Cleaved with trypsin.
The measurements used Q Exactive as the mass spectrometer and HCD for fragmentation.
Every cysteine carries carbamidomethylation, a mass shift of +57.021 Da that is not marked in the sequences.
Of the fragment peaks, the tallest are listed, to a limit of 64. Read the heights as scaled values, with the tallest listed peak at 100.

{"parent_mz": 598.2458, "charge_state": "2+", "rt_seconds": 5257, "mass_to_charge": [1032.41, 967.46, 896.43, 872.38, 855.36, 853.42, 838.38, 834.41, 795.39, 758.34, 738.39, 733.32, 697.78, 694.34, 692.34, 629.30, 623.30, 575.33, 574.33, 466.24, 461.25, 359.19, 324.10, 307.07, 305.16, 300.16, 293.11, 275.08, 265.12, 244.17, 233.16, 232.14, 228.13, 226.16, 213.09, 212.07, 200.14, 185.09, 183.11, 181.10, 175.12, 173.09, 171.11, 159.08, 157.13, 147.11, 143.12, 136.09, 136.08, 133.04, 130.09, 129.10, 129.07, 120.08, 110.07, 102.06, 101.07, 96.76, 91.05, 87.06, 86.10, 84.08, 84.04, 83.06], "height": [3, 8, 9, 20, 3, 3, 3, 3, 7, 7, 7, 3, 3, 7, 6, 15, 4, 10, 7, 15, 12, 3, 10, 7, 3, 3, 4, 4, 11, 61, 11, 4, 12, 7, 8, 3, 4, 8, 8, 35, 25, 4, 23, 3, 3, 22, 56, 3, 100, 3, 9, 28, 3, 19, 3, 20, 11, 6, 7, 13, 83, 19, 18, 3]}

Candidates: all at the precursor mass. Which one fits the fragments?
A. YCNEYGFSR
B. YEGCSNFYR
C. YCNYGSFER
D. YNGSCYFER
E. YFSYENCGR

Selected: A, YCNEYGFSR. Match counts for b and y ions: 7 for A, 4 for B, 5 for C, 2 for D and 3 for E.

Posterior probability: 0.99
Identified fragments: y1 +R at 175.12 | y4 +GFS at 466.24 | y5 +Y at 629.30 | y6 +E at 758.34 | y7 +N at 872.38 | y8 +C at 1032.41 | b2 +YC at 324.10 | y7-NH3 at 855.36 | imm. E-H2O at 84.04 | imm. N at 87.06 | imm. E at 102.06 | imm. F at 120.08 | imm. C(cam) at 133.04 | imm. Y at 136.08
Probable co-eluting peptide: GLETTATYDPK/2 at m/z 598.30, with y1 at 147.11 | b2 at 171.11 | y2 at 244.17 | b3 at 300.16 | y3 at 359.19 | y5 at 623.30 | y6 at 694.34 | y7 at 795.39 | y8 at 896.43